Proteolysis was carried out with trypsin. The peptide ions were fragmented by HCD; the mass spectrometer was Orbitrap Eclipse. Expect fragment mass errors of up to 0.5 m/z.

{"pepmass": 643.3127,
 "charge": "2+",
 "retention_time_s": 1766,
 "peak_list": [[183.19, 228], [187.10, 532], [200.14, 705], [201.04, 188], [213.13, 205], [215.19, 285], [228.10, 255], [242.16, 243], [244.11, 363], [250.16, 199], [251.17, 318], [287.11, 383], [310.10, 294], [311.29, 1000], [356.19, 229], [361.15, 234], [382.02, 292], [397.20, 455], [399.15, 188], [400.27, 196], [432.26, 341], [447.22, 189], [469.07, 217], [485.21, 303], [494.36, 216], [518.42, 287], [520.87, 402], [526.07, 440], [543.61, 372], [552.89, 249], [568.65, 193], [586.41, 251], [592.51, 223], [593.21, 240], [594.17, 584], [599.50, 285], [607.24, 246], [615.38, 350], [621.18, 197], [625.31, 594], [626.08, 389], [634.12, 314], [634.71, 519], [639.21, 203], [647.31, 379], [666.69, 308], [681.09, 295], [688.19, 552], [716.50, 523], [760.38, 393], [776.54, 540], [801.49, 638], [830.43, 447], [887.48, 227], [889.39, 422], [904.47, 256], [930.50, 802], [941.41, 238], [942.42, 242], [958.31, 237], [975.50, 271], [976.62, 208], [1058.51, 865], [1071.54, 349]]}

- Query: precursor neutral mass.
  The calculation (m/z − 1.00728) × 2 returns 1284.611 Da.

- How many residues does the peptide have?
  Length: 11 residues.

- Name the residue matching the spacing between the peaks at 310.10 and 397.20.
  The residue matching the gap of 87.10 is serine (S), residue mass 87.03.

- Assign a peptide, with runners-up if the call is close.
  {"(pyro)-QAQAQHLESYK": "99%"}

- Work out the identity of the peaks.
  m/z 183.19: b2
m/z 310.10: y2
m/z 397.20: y3
m/z 634.12: parent-H2O 2+
m/z 639.21: y5
m/z 647.31: b6
m/z 760.38: b7
m/z 776.54: y6
m/z 889.39: b8
m/z 904.47: y7
m/z 975.50: y8
m/z 976.62: y8 M+1

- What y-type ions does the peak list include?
  y2, y3, y5, y6, y7 and y8.

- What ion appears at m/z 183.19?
  Peak m/z 183.19 -> b2: the first 2 residues (QA), charge 1+.

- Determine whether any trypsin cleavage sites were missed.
  No.

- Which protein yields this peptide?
  Dysbindin (Dtnbp1, Q91WZ8), residues 149 to 159.